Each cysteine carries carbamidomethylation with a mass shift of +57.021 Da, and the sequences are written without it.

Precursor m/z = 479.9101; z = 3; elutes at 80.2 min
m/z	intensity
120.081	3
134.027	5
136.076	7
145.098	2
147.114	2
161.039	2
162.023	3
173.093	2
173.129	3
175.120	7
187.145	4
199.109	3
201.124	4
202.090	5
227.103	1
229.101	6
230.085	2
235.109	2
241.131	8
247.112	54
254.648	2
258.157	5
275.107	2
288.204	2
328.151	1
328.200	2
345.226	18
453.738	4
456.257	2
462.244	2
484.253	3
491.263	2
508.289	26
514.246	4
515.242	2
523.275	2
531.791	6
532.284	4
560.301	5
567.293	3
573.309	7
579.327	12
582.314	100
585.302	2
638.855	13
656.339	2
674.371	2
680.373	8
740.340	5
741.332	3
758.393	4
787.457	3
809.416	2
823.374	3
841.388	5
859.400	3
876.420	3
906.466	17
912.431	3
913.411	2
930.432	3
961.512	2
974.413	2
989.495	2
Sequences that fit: none found
Measured neutral mass: 1436.708 Da

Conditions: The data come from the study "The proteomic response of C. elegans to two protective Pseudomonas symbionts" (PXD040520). Source species: Caenorhabditis elegans. Conditions of this sample: material: whole body; genotype: wild type; treatment: Pseudomonas lurida MYb11; time: 12 h post L4 (young adult); medium: peptone-free medium plates. Enzymatic digestion was performed using trypsin. The mass spectrometer used was Orbitrap Fusion Lumos, with HCD as the fragmentation method.